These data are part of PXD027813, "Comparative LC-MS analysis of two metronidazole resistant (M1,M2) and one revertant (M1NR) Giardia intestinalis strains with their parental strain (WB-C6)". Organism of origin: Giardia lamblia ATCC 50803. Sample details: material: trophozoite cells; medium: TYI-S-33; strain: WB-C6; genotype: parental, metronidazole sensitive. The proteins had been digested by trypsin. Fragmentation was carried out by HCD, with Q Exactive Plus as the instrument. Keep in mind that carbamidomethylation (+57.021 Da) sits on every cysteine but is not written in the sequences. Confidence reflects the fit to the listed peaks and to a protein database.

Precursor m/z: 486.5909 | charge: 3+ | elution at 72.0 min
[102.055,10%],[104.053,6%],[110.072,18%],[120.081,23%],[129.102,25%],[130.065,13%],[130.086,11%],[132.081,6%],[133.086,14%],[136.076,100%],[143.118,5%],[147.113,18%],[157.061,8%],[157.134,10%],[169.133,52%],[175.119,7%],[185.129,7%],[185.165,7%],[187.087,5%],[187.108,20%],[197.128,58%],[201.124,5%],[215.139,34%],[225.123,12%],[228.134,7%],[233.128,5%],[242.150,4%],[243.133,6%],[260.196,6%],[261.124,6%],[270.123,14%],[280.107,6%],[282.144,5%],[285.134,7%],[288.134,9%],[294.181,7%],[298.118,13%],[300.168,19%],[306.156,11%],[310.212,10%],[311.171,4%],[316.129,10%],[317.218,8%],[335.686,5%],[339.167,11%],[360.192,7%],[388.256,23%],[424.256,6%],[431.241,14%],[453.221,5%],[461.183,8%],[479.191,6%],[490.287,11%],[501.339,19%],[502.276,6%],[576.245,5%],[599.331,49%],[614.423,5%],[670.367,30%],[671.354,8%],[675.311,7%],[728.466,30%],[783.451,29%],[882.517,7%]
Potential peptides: {"EWYPVIAPAHFK": "99%"}
Modified residues: none; Formula: C73H100N16O16; Precursor mass error: +0.4 ppm; Observed mass: 1456.751 Da
Matched peaks:
102.055: a_1
110.072: Imm-H
120.081: Imm-F
129.102: y_1-H2O
130.086: y_1-NH3
136.076: Imm-Y
147.113: y_1
157.134: IA-CO internal
169.133: PV-CO internal
185.129: IA internal
197.128: PV internal
233.128: YP-CO internal
261.124: YP internal
285.134: HF internal
288.134: a_2
294.181: y_2
298.118: b_2-H2O
300.168: y_5 2+
306.156: PAH internal
310.212: PVI internal
316.129: b_2
335.686: y_6 2+
360.192: YPV internal
431.241: y_3
453.221: PAHF internal
461.183: b_3-H2O
479.191: b_3
490.287: y_9 2+
502.276: y_4
576.245: b_4
599.331: y_5
670.367: y_6
675.311: b_5
783.451: y_7
882.517: y_8